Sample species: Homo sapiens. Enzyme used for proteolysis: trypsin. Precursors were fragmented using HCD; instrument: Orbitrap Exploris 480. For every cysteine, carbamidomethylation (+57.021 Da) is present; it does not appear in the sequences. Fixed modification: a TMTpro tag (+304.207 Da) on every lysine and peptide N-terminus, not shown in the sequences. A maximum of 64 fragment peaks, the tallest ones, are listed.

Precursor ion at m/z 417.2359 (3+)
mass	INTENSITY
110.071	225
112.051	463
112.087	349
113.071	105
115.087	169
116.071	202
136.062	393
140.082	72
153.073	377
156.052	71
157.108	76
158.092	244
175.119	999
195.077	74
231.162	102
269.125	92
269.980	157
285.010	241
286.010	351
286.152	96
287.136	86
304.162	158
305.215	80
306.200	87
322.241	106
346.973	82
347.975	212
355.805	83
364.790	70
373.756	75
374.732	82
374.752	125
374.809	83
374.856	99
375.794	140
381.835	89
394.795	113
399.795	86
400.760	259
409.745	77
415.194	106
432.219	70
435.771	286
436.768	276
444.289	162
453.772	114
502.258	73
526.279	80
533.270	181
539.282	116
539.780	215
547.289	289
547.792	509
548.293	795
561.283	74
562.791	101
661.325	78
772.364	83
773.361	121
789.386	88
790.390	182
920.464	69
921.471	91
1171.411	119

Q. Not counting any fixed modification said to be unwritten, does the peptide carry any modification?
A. Negative.

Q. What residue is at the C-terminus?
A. Arginine, symbol R.

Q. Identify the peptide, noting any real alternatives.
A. RQQTQER - 99%

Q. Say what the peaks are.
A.
immonium R-NH3 112.087
y1-H2O+ 157.108
y1-NH3+ 158.092
y1+ 175.119
b1++ 231.162
y2-H2O+ 286.152
y2-NH3+ 287.136
y2+ 304.162
tag ion 305.215
b4++ 409.745
y3-NH3+ 415.194
y3+ 432.219
y4+ 533.270
y5+ 661.325
y6-NH3+ 772.364
y6+ 789.386

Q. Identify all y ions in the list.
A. y1, y2, y3, y4, y5 and y6.

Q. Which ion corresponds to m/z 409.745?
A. That's b4++ at m/z 409.745, in other words the first 4 residues (RQQT), charge 2+.

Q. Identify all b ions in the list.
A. b1 and b4.